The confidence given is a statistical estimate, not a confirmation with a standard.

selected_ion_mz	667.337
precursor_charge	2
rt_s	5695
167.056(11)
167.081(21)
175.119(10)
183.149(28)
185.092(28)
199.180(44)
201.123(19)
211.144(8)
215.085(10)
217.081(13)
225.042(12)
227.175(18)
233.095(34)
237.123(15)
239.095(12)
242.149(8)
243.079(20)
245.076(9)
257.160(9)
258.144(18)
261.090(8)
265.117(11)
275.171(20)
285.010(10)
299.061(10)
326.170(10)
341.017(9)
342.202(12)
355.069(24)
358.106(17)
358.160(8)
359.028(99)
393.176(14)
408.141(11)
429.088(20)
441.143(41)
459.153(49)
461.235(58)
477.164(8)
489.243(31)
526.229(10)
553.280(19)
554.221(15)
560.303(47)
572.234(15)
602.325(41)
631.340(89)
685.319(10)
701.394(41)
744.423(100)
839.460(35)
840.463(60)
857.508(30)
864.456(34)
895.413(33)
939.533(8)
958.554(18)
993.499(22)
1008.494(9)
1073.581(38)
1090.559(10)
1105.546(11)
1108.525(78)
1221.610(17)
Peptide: EMDTLLAVGEQK [99%]
Elemental formula: C56H96N14O21S | Intensity explained: 37% | From protein: Aspartokinase (lysC, O67221) | Protein positions: 65-76
Fragment annotation: 275.17 = y2; 461.24 = y4; 560.30 = y5; 631.34 = y6; 744.42 = y7; 857.51 = y8; 958.55 = y9; 1073.58 = y10; 261.09 = b2; 477.16 = b4; 257.16 = y2-H2O; 258.14 = y2-NH3; 243.08 = b2-H2O; 358.11 = b3-H2O; 459.15 = b4-H2O; 572.23 = b5-H2O; 685.32 = b6-H2O; 233.10 = a2
Another precursor seems to contribute: ILDEYVIGQER, 2+, precursor 667.85. Ions: 175.12 = y1; 227.18 = b2; 342.20 = b3; 489.24 = y4; 602.33 = y5; 701.39 = y6; 864.46 = y7; 993.50 = y8; 1108.53 = y9; 1221.61 = y10

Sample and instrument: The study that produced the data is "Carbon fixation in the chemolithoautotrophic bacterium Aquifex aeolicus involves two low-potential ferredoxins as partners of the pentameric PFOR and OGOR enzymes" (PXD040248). Organism of origin: Aquifex aeolicus. Conditions of this sample: strain: VF5; material: cells; medium: SME mineral medium with thiosulfate under H2/CO2; time: late exponential phase; extract: total protein extract (5% SDS), S-Trap digestion. Proteins were subjected to digestion with trypsin. Fragment spectra were generated by HCD and measured on Q Exactive.